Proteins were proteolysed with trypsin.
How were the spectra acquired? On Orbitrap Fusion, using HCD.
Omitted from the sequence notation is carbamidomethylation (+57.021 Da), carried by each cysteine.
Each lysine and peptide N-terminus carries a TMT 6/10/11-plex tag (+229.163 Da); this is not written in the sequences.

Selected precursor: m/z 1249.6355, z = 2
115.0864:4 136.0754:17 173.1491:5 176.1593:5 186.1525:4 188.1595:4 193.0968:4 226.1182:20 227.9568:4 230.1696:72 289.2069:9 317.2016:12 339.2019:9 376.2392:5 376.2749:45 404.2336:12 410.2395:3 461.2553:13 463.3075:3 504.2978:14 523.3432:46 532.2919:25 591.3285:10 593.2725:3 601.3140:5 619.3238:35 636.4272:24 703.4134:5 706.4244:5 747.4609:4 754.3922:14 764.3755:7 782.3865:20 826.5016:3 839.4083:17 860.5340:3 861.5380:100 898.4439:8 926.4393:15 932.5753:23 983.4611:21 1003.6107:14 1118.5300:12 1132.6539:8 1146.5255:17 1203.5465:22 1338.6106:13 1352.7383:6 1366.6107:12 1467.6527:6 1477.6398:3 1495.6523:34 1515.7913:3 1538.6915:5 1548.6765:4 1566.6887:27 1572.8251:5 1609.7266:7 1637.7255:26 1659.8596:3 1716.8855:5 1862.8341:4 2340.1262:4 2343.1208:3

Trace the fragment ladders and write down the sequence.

Since the precursor at m/z 1249.6355 has charge 2+, its neutral mass is 2497.256 Da.

Reading the y ions from the C-terminus, with water plus a proton (19.018) as the start:
y1 376.2749: +357.2571 = K(+229.16)
y2 523.3432: +147.0683 = F
y3 636.4272: +113.0840 = L/I
y5 861.5380: +225.1108 = a gap, perhaps P + Q
y6 932.5753: +71.0373 = A
y7 1003.6107: +71.0354 = A
y8 1132.6539: +129.0432 = E
y10 1352.7383: +220.0844 = a gap, perhaps G + Y
y11 1515.7913: +163.0530 = Y
y12 1572.8251: +57.0338 = G
y13 1659.8596: +87.0345 = S
y14 1716.8855: +57.0259 = G
Subtracting the last y ion from MH+: 781.38 = a gap that this step does not resolve

b series, read from the N-terminus, starting from a proton (1.007):
b1 317.2016: +316.1943 = S with the terminal +229.16
b2 404.2336: +87.0320 = S
b3 461.2553: +57.0217 = G
b4 532.2919: +71.0366 = A
b5 619.3238: +87.0319 = S
b6 782.3865: +163.0627 = Y
b7 839.4083: +57.0218 = G
b8 926.4393: +87.0310 = S
b9 983.4611: +57.0218 = G
b10 1146.5255: +163.0644 = Y
b11 1203.5465: +57.0210 = G
b12 1366.6107: +163.0642 = Y
b13 1495.6523: +129.0416 = E
b14 1566.6887: +71.0364 = A
b15 1637.7255: +71.0368 = A
b17 1862.8341: +225.1086 = a gap, perhaps P + Q
Mass difference, last b ion to MH+ minus H2O: 617.42 = a gap that this step does not resolve

From these steps alone: SSGASYGSGYGYEAA[gap 225.1086]LFK. Any L could be I.

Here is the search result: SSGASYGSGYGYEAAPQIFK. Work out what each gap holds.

PQ weighs 225.111, for the gap of 225.1086.
The whole peptide comes to 2497.253 Da, against 2497.256 measured.

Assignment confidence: very high, 99%
Fragment assignments:
| m/z | ion |
|---|---|
| 376.2749 | y(1)+ |
| 523.3432 | y(2)+ |
| 636.4272 | y(3)+ |
| 861.5380 | y(5)+ |
| 932.5753 | y(6)+ |
| 1003.6107 | y(7)+ |
| 1132.6539 | y(8)+ |
| 1352.7383 | y(10)+ |
| 1515.7913 | y(11)+ |
| 1572.8251 | y(12)+ |
| 1659.8596 | y(13)+ |
| 1716.8855 | y(14)+ |
| 317.2016 | b(1)+ |
| 404.2336 | b(2)+ |
| 461.2553 | b(3)+ |
| 532.2919 | b(4)+ |
| 619.3238 | b(5)+ |
| 782.3865 | b(6)+ |
| 839.4083 | b(7)+ |
| 926.4393 | b(8)+ |
| 983.4611 | b(9)+ |
| 1146.5255 | b(10)+ |
| 1203.5465 | b(11)+ |
| 1366.6107 | b(12)+ |
| 1495.6523 | b(13)+ |
| 1566.6887 | b(14)+ |
| 1637.7255 | b(15)+ |
| 1862.8341 | b(17)+ |
| 747.4609 | y(4)-NH3+ |
| 601.3140 | b(5)-H2O+ |
| 764.3755 | b(6)-H2O+ |
| 1477.6398 | b(13)-H2O+ |
| 1548.6765 | b(14)-H2O+ |
| 289.2069 | a(1)+ |
| 376.2392 | a(2)+ |
| 504.2978 | a(4)+ |
| 591.3285 | a(5)+ |
| 754.3922 | a(6)+ |
| 898.4439 | a(8)+ |
| 1118.5300 | a(10)+ |
| 1338.6106 | a(12)+ |
| 1467.6527 | a(13)+ |
| 1538.6915 | a(14)+ |
| 1609.7266 | a(15)+ |
| 226.1182 | internal-PQ |
| 339.2019 | internal-PQI |
| 410.2395 | internal-APQI |
| 136.0754 | imm. Y |
| 230.1696 | tag ion |